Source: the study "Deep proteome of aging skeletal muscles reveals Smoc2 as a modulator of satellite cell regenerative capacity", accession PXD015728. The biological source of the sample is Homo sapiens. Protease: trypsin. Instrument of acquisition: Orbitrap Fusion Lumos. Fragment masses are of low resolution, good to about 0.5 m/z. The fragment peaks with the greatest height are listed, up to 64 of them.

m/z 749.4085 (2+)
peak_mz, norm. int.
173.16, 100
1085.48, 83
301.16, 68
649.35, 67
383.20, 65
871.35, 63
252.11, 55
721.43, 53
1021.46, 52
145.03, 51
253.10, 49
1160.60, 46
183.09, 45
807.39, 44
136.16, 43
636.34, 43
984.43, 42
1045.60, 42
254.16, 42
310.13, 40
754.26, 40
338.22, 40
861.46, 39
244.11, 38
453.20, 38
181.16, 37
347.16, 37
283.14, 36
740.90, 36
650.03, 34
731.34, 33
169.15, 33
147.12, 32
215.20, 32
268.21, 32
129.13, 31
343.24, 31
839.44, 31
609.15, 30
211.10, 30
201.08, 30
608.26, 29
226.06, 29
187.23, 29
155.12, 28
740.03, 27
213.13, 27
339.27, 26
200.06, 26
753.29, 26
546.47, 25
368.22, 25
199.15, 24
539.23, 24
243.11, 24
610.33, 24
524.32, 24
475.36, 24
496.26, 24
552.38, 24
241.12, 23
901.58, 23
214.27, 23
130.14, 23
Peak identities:
a2 173.16
y12++ 649.35
y11 1160.60
b2-H2O 183.09
y10 1045.60
a3 310.13
b3 338.22
y8 861.46
b4 453.20
y3 347.16
y1 147.12
y1-H2O 129.13
b8 839.44
b2 201.08
y5 546.47
b5 524.32
y4 475.36
a5 496.26
First choice: SLHDALCVLAQTVK, 99%
Modifications: none
Formula: C65H112N18O20S
Precursor mass error: +0.2 ppm
Intensity explained: 30%
Bonds covered: 10 of 13
From protein: T-complex protein 1 subunit beta (CCT2, P78371)
Residues: 389-402
Organism: Homo sapiens
Precursor neutral mass: 1496.802 Da
Stretches of unproven order: S1-L2, C7-V8, T12-V13